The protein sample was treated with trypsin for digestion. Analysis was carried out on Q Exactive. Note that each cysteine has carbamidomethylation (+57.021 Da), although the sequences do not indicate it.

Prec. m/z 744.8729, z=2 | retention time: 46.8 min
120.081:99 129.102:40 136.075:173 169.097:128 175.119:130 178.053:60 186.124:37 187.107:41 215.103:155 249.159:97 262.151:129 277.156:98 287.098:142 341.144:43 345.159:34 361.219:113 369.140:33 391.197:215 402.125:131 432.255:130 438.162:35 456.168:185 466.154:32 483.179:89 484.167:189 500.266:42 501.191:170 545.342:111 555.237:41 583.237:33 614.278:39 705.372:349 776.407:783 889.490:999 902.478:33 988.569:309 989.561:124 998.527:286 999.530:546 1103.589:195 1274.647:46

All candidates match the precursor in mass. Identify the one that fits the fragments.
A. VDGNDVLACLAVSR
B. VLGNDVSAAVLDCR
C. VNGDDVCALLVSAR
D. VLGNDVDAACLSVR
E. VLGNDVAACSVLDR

Candidate A.

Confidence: good, 90%
Annotation: 175.12 = y1 | 262.15 = y2 | 361.22 = y3 | 432.26 = y4 | 545.34 = y5 | 705.37 = y6 | 776.41 = y7 | 889.49 = y8 | 988.57 = y9 | 1103.59 = y10 | 1274.65 = y12 | 215.10 = b2 | 501.19 = b5 | 369.14 = b4-NH3 | 483.18 = b5-H2O | 484.17 = b5-NH3 | 583.24 = b6-NH3 | 187.11 = a2 | 287.10 = int(DGN) | 345.16 = int(LAC) | 402.13 = int(DGND)